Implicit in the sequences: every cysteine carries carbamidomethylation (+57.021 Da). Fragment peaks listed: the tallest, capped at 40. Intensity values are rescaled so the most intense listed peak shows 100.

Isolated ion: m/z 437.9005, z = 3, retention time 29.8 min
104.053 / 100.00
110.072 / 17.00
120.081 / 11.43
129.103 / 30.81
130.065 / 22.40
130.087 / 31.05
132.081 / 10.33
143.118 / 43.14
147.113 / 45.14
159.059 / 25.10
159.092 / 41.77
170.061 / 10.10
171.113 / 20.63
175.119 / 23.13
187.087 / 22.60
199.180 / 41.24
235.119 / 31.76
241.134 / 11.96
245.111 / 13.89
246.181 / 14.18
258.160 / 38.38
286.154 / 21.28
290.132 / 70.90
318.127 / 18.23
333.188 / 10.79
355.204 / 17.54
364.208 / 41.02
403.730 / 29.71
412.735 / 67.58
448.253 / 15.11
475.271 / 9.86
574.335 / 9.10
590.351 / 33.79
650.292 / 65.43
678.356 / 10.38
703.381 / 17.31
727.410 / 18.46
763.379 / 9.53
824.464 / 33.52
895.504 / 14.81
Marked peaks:
y1 +K: 147.113
y2 +V: 246.181
y6: 590.351
y7 +H: 727.410
y7^2: 364.208
y8 +P: 824.464
y8^2: 412.735
y9 +A: 895.504
y9^2: 448.253
b2 +MW: 318.127
y1-18: 129.103
y1-17: 130.087
y7-18^2: 355.204
y8-18^2: 403.730
a2: 290.132
int(VA-28): 143.118
int(VA): 171.113
int(PH): 235.119
int(WV-28): 258.160
int(WV): 286.154
imm(M): 104.053
imm(H): 110.072
imm(W): 159.092
Proposed peptides:
1. MWVAPHTGSVVK, high, 99%
Chemical formula: C60H94N16O15S
Mass error: -0.7 ppm
Intensity explained: 71%
Bond coverage: 7 of 11
Protein's organism: Frankia alni
Measured neutral mass: 1310.680 Da
Residues the ladder does not order: M1-W2, T7-V10

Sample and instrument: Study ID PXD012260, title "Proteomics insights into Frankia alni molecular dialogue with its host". The material is from Frankia alni ACN14a. Sample details: strain: ACN14a. Protease for the digest: trypsin. The spectra were recorded on Q Exactive.